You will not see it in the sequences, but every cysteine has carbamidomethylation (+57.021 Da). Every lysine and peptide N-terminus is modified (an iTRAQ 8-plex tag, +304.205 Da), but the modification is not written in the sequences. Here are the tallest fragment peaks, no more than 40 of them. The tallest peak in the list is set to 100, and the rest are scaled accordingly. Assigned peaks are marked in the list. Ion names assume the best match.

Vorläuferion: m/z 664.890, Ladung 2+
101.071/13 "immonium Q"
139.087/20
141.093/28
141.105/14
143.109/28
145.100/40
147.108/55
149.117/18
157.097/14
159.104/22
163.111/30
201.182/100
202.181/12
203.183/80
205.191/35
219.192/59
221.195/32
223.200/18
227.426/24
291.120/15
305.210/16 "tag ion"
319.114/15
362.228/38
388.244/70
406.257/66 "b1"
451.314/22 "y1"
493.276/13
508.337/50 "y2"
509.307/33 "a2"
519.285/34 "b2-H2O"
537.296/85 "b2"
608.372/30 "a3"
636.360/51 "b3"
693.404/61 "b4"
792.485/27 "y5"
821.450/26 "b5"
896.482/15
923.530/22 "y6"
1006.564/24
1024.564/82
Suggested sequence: TMVGQGK (99%)
Modified residues: only the fixed ones; Calculated monoisotopic mass: 1327.7743 Da; Backbone bonds with an ion: 6 of 6; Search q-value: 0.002; Species: Capra hircus; Measured neutral mass: 1327.765 Da; Stretches of unproven order: none

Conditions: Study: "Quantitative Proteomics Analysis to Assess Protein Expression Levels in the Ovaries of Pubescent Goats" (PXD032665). The sample derives from Capra hircus. Sample conditions: strain: Anhui white goat; material: ovary; itraq mix: prepubertal and pubertal ovaries. enzyme=trypsin. These spectra were measured on Q Exactive HF.